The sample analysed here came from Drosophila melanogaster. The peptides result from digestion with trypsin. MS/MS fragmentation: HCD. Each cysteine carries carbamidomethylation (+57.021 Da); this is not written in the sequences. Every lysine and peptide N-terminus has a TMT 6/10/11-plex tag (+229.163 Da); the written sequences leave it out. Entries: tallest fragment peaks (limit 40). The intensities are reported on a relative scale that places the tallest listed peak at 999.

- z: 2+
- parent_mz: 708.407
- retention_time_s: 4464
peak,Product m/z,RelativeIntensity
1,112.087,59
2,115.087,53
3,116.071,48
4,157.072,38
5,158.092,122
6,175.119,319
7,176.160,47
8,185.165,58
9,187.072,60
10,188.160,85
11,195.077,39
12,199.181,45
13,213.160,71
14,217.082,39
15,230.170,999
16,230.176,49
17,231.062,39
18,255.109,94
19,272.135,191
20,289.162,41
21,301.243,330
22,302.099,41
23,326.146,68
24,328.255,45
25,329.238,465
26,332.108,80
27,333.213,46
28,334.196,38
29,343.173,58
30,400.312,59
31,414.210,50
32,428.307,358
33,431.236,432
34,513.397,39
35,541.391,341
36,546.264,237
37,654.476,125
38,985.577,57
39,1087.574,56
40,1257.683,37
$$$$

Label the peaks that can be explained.
y1 +R at 175.12, y2 +N at 289.16, y4 +AA at 431.24, y5 +D at 546.26, y10 at 1087.57, b1 +V at 329.24, b2 +V at 428.31, b3 +L at 541.39, b4 +L at 654.48, b7 +TDD at 985.58, y1-NH3 at 158.09, y2-NH3 at 272.14, y3-NH3 at 343.17, y4-NH3 at 414.21, a1 at 301.24, a2 at 400.31, a3 at 513.40, int(VL-CO) at 185.17, int(DA) at 187.07, int(VL) at 213.16, int(TD) at 217.08, int(DD) at 231.06, int(DDA) at 302.10, int(TDD) at 332.11, immonium R-NH3 at 112.09, whole tag at 230.17

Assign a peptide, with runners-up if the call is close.
VVLLTDDAANR, very high

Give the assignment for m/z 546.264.
Ion: y5. m/z: 546.264. Corresponds to the last 5 residues (DAANR), charge 1+.

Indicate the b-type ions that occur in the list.
b1, b2, b3, b4 and b7.

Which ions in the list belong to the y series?
y1, y2, y4, y5 and y10.

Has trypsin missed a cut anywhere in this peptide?
Count: 0.